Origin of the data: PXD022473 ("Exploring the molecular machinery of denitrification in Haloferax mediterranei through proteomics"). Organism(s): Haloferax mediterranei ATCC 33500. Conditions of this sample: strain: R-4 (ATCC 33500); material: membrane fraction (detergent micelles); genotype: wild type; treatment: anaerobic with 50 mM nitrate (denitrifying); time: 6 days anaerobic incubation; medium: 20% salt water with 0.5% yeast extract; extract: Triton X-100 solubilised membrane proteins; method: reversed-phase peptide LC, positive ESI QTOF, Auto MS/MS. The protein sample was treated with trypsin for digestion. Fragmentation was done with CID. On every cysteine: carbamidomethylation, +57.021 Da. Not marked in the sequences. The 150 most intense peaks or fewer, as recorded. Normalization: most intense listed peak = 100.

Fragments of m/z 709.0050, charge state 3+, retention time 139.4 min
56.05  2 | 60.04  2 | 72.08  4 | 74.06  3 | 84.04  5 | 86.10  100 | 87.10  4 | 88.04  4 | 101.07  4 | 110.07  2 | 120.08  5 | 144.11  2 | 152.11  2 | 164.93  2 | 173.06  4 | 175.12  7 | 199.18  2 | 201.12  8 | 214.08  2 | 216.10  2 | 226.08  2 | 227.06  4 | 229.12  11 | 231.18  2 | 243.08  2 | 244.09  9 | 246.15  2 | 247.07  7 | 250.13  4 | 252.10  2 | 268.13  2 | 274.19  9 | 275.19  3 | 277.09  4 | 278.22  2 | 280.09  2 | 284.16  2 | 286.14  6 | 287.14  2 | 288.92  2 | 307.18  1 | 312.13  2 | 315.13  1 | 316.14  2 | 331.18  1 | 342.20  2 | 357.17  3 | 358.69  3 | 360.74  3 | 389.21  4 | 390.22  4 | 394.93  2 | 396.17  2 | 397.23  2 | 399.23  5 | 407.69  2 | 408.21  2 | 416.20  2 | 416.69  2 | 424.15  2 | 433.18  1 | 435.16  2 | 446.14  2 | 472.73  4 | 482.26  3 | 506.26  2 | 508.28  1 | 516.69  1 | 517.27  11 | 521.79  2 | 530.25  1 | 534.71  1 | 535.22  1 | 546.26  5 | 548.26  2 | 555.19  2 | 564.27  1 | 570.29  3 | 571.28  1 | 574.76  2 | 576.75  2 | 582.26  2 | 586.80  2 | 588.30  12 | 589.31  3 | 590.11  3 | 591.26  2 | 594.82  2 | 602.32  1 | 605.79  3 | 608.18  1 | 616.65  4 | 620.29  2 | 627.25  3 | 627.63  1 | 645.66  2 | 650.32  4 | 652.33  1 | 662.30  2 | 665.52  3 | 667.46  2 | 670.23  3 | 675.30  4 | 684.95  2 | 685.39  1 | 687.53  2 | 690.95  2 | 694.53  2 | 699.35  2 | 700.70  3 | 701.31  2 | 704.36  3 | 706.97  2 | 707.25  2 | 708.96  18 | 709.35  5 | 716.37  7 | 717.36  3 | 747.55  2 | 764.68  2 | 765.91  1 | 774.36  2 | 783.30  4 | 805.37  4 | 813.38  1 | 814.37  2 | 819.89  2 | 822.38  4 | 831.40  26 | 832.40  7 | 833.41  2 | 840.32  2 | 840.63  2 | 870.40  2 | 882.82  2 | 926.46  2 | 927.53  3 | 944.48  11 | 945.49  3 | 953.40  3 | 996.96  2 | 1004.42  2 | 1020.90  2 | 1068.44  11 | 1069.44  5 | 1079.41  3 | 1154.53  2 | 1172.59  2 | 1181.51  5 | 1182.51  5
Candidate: DGLIM[Oxidation]EFMDILDQAQDVR (0.99)
Mods: oxidation on M5
Precursor error: +3.0 ppm
Source protein: A-type ATP synthase subunit D (atpD, I3R1D4)
Species: Haloferax mediterranei
Neutral mass: 2123.993 Da
Assignments: 72.08 V immonium; 84.04 E-H2O immonium; 86.10 L/I immonium; 120.08 F immonium; 173.06 b2; 175.12 y1; 201.12 internal DI-CO; 216.10 internal DQ-CO; 229.12 internal DI; 244.09 internal DQ; 247.07 internal MD; 268.13 b3-H2O; 274.19 y2; 286.14 b3; 342.20 internal DIL; 358.69 y6^2; 389.21 y3; 399.23 b4; 407.69 y7-NH3^2; 416.20 y7^2; 424.15 internal M[Oxidation]EF; 472.73 y8^2; 482.26 b5-CH4SO; 517.27 y4; 546.26 b5; 555.19 internal M[Oxidation]EFM; 570.29 y5-H2O; 571.28 y5-NH3; 586.80 y10^2; 588.30 y5; 589.31 y5+i; 675.30 b6; 699.35 y6-NH3; 716.37 y6; 813.38 y7-H2O; 814.37 y7-NH3; 822.38 b7; 831.40 y7; 832.40 y7+i; 926.46 y8-H2O; 944.48 y8; 953.40 b8; 996.96 y17-NH3^2; 1068.44 b9; 1069.44 b9+i; 1172.59 y10; 1181.51 b10; 1182.51 b10+i